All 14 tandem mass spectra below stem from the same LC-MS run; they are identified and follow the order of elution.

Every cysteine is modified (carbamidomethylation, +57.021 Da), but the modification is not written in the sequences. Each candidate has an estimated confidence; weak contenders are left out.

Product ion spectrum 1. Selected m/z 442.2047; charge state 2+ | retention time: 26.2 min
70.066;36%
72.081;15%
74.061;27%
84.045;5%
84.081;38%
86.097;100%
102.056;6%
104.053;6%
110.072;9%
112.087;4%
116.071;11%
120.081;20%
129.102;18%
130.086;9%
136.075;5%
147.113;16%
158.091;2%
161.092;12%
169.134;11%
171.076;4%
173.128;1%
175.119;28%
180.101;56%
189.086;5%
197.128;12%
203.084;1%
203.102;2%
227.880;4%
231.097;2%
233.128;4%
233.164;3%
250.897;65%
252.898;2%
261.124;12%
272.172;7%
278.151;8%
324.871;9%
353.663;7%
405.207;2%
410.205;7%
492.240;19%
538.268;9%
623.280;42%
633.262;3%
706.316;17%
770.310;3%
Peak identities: 175.119 is y1, 405.207 is y3, 492.240 is y4, 623.280 is y5, 770.310 is y6, 261.124 is b2, 158.091 is y1-NH3, 706.316 is y6-CH4SO, 197.128 is b2-CH4SO, 233.128 is a2, 410.205 is prec-CH4SO(2+), 74.061 is immonium T, 84.045 is immonium E-H2O, 86.097 is immonium L/I, 102.056 is immonium E, 104.053 is immonium M, 112.087 is immonium R-NH3
ID: LM[Oxidation]MSTER (high, 99%)
Precursor error: +1.0 ppm
Share of listed intensity explained: 43%

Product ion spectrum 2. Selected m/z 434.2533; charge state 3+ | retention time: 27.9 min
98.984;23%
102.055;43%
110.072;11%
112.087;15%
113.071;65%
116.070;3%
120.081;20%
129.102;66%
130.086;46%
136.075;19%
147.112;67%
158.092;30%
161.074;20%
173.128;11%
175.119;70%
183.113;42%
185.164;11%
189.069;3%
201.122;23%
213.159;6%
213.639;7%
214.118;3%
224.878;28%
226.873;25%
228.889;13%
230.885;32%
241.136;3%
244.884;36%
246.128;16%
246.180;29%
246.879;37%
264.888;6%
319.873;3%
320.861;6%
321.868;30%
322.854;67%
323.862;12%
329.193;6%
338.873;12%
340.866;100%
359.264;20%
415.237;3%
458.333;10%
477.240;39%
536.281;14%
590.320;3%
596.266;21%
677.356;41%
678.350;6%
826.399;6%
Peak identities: 147.112 is y1, 246.180 is y2, 359.264 is y3, 458.333 is y4, 129.102 is b2(2+), 130.086 is y1-NH3, 826.399 is b7-NH3, 102.055 is immonium E
ID: KKDVEENVLVK (high, 99%)
Precursor error: -1.3 ppm
Share of listed intensity explained: 23%

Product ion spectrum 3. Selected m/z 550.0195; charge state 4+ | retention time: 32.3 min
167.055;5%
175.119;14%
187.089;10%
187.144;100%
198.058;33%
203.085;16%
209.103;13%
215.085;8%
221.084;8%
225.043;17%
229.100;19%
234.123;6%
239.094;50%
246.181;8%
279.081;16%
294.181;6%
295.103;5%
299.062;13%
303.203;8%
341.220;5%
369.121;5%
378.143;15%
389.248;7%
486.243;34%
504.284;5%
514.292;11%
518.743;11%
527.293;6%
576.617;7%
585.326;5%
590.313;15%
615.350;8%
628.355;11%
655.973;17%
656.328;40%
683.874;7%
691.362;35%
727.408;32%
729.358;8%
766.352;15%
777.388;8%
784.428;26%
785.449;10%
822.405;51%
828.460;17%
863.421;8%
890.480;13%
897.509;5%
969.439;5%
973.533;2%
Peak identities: 246.181 is y2, 303.203 is y3, 527.293 is y5, 656.328 is y6, 784.428 is y7, 897.509 is y8, 729.358 is y13(2+), 863.421 is y15(2+), 504.284 is y9-H2O(2+), 187.144 is a2
ID: TIQEHMSESEQLKESHGVK (fairly high, 90%)
Precursor error: +0.4 ppm
Share of listed intensity explained: 27%

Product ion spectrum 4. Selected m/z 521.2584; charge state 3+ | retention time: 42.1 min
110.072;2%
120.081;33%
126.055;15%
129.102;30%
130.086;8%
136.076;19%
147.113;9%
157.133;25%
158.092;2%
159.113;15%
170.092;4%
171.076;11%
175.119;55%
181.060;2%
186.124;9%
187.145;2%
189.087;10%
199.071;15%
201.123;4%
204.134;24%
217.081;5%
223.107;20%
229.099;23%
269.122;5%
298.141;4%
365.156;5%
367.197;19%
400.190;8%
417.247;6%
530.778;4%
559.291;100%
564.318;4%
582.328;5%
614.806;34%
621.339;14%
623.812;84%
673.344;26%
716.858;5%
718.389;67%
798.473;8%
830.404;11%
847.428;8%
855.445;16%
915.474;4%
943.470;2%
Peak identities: 175.119 is y1, 417.247 is y3, 564.318 is y4, 621.339 is y5, 718.389 is y6, 847.428 is y7, 530.778 is y9(2+), 559.291 is y10(2+), 623.812 is y11(2+), 673.344 is y12(2+), 716.858 is y13(2+), 217.081 is b2, 158.092 is y1-NH3, 830.404 is y7-NH3, 614.806 is y11-H2O(2+), 199.071 is b2-H2O, 298.141 is b3-H2O, 189.087 is a2, 400.190 is internal EGGR, 120.081 is immonium F
ID: ESVEGGREPGFLER (high, 99%)
Precursor error: +0.1 ppm
Share of listed intensity explained: 63%

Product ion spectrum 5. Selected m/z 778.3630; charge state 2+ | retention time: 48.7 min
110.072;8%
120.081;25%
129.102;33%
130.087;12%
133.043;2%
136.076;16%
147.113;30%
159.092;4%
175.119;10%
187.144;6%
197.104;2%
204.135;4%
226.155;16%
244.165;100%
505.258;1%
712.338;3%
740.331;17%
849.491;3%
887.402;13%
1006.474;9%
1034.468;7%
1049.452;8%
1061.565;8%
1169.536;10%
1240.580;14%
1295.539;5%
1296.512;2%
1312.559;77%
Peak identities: 147.113 is y1, 244.165 is y2, 740.331 is b7, 887.402 is b8, 1034.468 is b9, 1312.559 is b11, 129.102 is y1-H2O, 130.087 is y1-NH3, 226.155 is y2-H2O, 197.104 is b2-NH3, 1295.539 is b11-NH3, 712.338 is a7, 1006.474 is a9, 120.081 is immonium F, 136.076 is immonium Y
ID: GRENGPEFFYDPK (fairly high, 90%)
Precursor error: +0.7 ppm
Share of listed intensity explained: 82%

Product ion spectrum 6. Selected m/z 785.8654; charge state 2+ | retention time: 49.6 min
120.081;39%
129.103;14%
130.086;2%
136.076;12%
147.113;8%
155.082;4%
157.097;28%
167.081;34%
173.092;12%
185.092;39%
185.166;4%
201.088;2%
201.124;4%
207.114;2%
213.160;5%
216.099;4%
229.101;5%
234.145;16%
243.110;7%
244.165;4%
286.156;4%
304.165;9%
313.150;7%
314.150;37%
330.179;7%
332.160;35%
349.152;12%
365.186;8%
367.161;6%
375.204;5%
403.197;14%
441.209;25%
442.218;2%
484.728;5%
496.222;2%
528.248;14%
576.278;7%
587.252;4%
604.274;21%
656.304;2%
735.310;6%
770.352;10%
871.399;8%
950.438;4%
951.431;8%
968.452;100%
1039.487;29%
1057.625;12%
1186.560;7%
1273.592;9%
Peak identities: 147.113 is y1, 234.145 is y2, 365.186 is y3, 528.248 is y4, 656.304 is y5, 770.352 is y6, 871.399 is y7, 968.452 is y8, 484.728 is y8(2+), 1039.487 is y9, 1186.560 is y10, 1273.592 is y11, 201.088 is b2, 129.103 is y1-H2O, 130.086 is y1-NH3, 950.438 is y8-H2O, 951.431 is y8-NH3, 367.161 is b4-H2O, 173.092 is a2, 157.097 is internal PS-CO, 167.081 is internal PS-H2O, 185.092 is internal PS, 216.099 is internal TN, 243.110 is internal NQ, 313.150 is internal PTN, 314.150 is internal PSF-H2O, 332.160 is internal PSF, 403.197 is internal APSF, 441.209 is internal PTNQ, 604.274 is internal PTNQY, 735.310 is internal PTNQYM, 120.081 is immonium F, 136.076 is immonium Y
ID: EAPSFAPTNQYMSK (high, 99%)
Precursor error: +1.8 ppm
Share of listed intensity explained: 86%

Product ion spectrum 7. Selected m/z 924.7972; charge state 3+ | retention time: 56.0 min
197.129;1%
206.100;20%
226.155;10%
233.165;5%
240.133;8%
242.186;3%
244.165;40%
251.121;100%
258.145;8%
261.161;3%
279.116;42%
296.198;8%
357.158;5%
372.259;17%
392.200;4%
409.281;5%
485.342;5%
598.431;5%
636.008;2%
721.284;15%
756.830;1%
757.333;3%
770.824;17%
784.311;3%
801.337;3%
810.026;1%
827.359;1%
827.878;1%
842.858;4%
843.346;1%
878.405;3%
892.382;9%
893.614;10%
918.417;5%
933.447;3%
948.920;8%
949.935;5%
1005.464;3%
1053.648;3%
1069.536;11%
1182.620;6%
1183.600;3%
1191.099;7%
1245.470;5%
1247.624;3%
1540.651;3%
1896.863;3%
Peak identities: 244.165 is y2, 372.259 is y3, 485.342 is y4, 598.431 is y5, 893.614 is y8, 1053.648 is y9, 1069.536 is y18(2+), 1191.099 is y21(2+), 1247.624 is y22(2+), 279.116 is b2, 392.200 is b3, 226.155 is y2-H2O, 251.121 is a2, 197.129 is internal PV, 233.165 is internal FL-CO, 240.133 is internal LGS-H2O, 242.186 is internal IK, 258.145 is internal LGS, 261.161 is internal FL, 296.198 is internal PVV, 357.158 is internal CPV, 409.281 is internal PVVI
ID: MFLGSVSNYCTNHAHCPVVIIKPK (fairly high, 90%)
Precursor error: -0.4 ppm
Share of listed intensity explained: 70%

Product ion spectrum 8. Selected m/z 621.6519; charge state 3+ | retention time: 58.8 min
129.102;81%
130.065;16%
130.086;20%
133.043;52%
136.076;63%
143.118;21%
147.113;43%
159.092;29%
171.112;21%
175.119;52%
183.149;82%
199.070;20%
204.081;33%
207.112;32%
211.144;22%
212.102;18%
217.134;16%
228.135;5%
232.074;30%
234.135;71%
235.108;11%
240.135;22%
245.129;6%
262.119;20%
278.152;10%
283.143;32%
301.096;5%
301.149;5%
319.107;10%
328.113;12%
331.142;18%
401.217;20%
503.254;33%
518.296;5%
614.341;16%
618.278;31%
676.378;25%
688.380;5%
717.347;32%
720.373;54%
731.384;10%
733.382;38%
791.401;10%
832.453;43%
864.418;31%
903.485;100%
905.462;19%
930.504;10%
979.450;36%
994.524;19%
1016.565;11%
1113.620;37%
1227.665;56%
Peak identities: 147.113 is y1, 733.382 is y6, 832.453 is y7, 903.485 is y8, 1016.565 is y9, 1113.620 is y10, 1227.665 is y12, 614.341 is y12(2+), 731.384 is y14(2+), 171.112 is b2, 331.142 is b3, 129.102 is y1-H2O, 130.086 is y1-NH3, 143.118 is a2, 212.102 is internal GGP, 262.119 is internal FGG, 301.096 is internal CAS-H2O, 319.107 is internal CAS, 133.043 is immonium C(cam)
ID: VACASFGGPIAVIRDDSK (high, 99%)
Precursor error: -0.9 ppm
Share of listed intensity explained: 41%

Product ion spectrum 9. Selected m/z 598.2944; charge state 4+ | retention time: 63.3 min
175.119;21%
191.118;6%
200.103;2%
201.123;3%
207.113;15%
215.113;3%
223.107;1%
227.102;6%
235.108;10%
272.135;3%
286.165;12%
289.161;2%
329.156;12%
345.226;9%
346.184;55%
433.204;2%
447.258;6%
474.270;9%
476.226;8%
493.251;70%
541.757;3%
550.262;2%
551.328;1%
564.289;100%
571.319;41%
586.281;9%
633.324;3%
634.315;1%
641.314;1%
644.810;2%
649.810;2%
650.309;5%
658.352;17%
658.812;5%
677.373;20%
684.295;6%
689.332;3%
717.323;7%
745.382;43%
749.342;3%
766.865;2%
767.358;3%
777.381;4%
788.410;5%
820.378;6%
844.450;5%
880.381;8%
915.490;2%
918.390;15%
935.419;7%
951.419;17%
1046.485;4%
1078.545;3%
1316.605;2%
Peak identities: 175.119 is y1, 289.161 is y3, 346.184 is y4, 493.251 is y5, 564.289 is y6, 677.373 is y7, 1078.545 is y21(2+), 235.108 is b2, 918.390 is b8, 1046.485 is b9, 1316.605 is b13, 658.812 is b13(2+), 215.113 is y2-NH3, 272.135 is y3-NH3, 329.156 is y4-NH3, 476.226 is y5-NH3, 550.262 is b10-H2O(2+), 586.281 is b11-NH3(2+), 649.810 is b13-H2O(2+), 650.309 is b13-NH3(2+), 766.865 is b15-H2O(2+), 767.358 is b15-NH3(2+), 207.113 is a2, 200.103 is internal AAG, 684.295 is internal PGREED
ID: FSPGREEDKAAGAFSYIAFGGGR (fairly high, 90%)
Precursor error: +1.4 ppm
Share of listed intensity explained: 62%
Species: Arabidopsis thaliana

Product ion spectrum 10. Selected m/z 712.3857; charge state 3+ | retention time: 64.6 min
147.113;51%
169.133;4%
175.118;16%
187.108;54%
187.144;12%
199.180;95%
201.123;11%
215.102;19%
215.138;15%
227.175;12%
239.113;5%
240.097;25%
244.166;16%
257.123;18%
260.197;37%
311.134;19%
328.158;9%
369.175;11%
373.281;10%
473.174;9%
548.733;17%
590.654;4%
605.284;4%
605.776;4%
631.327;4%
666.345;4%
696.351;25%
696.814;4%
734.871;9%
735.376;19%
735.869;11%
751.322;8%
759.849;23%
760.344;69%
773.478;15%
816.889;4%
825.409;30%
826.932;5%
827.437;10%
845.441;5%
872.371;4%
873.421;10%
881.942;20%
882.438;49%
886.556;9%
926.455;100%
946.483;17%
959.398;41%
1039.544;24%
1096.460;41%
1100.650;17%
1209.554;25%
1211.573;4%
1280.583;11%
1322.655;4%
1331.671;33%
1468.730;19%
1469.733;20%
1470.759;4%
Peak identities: 147.113 is y1, 260.197 is y2, 373.281 is y3, 187.144 is y3(2+), 845.441 is y7, 1331.671 is y11, 666.345 is y11(2+), 1468.730 is y12, 734.871 is y12(2+), 826.932 is y14(2+), 227.175 is b2, 881.942 is b15(2+), 827.437 is y7-H2O, 946.483 is y16-NH3(2+), 873.421 is b15-NH3(2+), 199.180 is a2, 1469.733 is y12 M+1
ID: LIQQAIHSGWRPMEDILK (fairly high, 90%)
Precursor error: -0.2 ppm
Share of listed intensity explained: 31%

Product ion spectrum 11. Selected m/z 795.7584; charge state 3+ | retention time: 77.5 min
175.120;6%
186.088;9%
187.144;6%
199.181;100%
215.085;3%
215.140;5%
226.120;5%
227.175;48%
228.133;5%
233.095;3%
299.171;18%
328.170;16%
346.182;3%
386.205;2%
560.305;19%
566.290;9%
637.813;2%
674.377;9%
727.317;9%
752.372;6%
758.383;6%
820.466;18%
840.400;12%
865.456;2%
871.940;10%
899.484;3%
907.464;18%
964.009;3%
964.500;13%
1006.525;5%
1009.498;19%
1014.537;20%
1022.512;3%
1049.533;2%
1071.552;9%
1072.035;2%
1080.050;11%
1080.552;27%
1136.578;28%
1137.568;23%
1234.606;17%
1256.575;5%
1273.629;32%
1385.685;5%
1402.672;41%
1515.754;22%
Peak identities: 820.466 is y6, 1049.533 is y8, 1136.578 is y9, 1273.629 is y10, 1402.672 is y11, 1515.754 is y12, 758.383 is y12(2+), 871.940 is y14(2+), 907.464 is y15(2+), 964.009 is y16(2+), 1014.537 is y17(2+), 1080.050 is y18(2+), 227.175 is b2, 199.181 is a2, 186.088 is internal AN, 187.144 is internal TL-CO, 215.085 is internal MT-H2O, 215.140 is internal TL, 228.133 is internal NL, 233.095 is internal MT, 299.171 is internal LAN, 328.170 is internal IMT-H2O, 346.182 is internal IMT, 1080.552 is y18(2+) M+1
ID: LIMTLANLIEHSNDRQEFLK (high, 99%)
Precursor error: +0.5 ppm
Share of listed intensity explained: 71%

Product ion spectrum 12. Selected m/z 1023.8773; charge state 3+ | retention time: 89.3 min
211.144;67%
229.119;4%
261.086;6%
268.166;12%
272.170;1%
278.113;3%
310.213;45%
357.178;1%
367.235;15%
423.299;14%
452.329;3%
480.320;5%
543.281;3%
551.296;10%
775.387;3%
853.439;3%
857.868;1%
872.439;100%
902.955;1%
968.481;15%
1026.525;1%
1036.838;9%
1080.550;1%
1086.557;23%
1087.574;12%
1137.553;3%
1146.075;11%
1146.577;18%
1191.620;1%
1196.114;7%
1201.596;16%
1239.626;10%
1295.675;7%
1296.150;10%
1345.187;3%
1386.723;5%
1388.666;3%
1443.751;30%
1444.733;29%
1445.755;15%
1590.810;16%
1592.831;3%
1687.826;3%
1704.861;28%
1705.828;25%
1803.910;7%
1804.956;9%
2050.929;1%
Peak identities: 551.296 is y4, 775.387 is y6, 872.439 is y7, 1086.557 is y9, 1201.596 is y10, 1386.723 is y12, 1443.751 is y13, 1590.810 is y14, 1704.861 is y15, 1803.910 is y16, 1146.075 is y21(2+), 1295.675 is y24(2+), 1345.187 is y25(2+), 268.166 is b3, 480.320 is b5, 1191.620 is b24(2+), 968.481 is y8-NH3, 1687.826 is y15-NH3, 1137.553 is y21-NH3(2+), 211.144 is internal IP, 229.119 is internal LD, 310.213 is internal PLV, 357.178 is internal GALD, 423.299 is internal IPLV, 1146.577 is y21(2+) M+1
ID: GIPLVLSVGALDMVNFGGKDTIPSHFQTR (high, 99%)
Precursor error: -0.5 ppm
Share of listed intensity explained: 72%

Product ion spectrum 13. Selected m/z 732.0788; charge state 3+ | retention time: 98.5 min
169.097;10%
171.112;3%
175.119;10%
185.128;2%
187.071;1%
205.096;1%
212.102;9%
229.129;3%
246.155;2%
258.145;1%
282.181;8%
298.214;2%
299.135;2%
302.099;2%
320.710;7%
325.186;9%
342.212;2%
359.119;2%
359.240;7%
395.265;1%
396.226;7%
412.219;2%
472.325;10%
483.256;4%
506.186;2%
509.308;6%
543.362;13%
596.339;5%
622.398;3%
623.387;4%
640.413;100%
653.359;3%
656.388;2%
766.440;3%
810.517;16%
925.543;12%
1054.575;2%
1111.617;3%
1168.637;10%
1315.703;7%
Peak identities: 175.119 is y1, 246.155 is y2, 359.240 is y3, 472.325 is y4, 543.362 is y5, 640.413 is y6, 320.710 is y6(2+), 810.517 is y8, 925.543 is y9, 1054.575 is y10, 1111.617 is y11, 1168.637 is y12, 1315.703 is y13, 171.112 is b2, 258.145 is b3, 653.359 is b7, 766.440 is b8, 229.129 is y2-NH3, 342.212 is y3-NH3, 623.387 is y6-NH3, 169.097 is internal PA, 185.128 is internal LA, 187.071 is internal GE, 205.096 is internal FG, 212.102 is internal PN, 282.181 is internal LPA, 298.214 is internal LAL, 299.135 is internal SPN, 302.099 is internal GED, 325.186 is internal PNL, 359.119 is internal GGED, 395.265 is internal LPAI, 396.226 is internal PNLA, 412.219 is internal ISPN, 509.308 is internal PNLAL
ID: GISPNLALIFGGEDGLPAILAR (high, 99%)
Precursor error: -0.5 ppm
Share of listed intensity explained: 95%

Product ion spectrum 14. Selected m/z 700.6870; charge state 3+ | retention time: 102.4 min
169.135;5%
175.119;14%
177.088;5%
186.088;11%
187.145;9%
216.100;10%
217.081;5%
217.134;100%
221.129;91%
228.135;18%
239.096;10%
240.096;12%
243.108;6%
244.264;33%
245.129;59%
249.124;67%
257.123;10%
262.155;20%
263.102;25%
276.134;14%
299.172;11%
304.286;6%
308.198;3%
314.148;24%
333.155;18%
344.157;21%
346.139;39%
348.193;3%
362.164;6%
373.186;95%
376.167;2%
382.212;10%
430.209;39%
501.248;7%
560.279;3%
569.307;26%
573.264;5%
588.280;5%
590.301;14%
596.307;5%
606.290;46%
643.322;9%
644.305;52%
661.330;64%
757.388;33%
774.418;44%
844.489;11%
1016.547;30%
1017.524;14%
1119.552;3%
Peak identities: 177.088 is y2, 362.164 is y4, 606.290 is y6, 249.124 is b2, 348.193 is b3, 590.301 is b5, 661.330 is b6, 774.418 is b7, 216.100 is y3-H2O, 344.157 is y4-H2O, 588.280 is y6-H2O, 573.264 is b5-NH3, 643.322 is b6-H2O, 644.305 is b6-NH3, 757.388 is b7-NH3, 1119.552 is b10-H2O, 221.129 is a2, 186.088 is internal NA, 217.081 is internal DT, 217.134 is internal PF-CO, 228.135 is internal VQ, 243.108 is internal QN, 245.129 is internal PF, 257.123 is internal QGA, 263.102 is internal FD, 276.134 is internal FQ, 299.172 is internal NAI, 314.148 is internal QNA, 333.155 is internal FQG, 373.186 is internal PFQ, 376.167 is internal MPF, 430.209 is internal PFQG, 501.248 is internal PFQGA
ID: TFVQNAIFDTLLMPFQGAS (fairly high, 90%)
Precursor error: -0.3 ppm
Share of listed intensity explained: 79%

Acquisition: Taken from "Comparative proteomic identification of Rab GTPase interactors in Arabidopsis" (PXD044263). Origin (species): Arabidopsis thaliana. The study sought candidate interactors of post-Golgi Rab GTPases in Arabidopsis roots. GFP-tagged RAB-A5c, RAB-A2a and RAB-G3f were pulled down with anti-GFP beads from crosslinked microsomes, with untagged wild-type Col-0 plants as control, about three replicates per line. Interactor lists were ranked by comparing the proteomes. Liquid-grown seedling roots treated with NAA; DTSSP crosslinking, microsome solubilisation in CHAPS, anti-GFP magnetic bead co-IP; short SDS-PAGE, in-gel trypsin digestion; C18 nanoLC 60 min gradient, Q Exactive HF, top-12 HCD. Sample details: strain: Col-0; material: roots; treatment: naphthyl acetic acid; dose: 5 µM; time: 3 days after treatment (17 days growth); medium: 0.3x Murashige and Skoog, 1% sucrose, liquid; extract: anti-GFP co-immunoprecipitation of crosslinked microsomes. Cleaved with trypsin.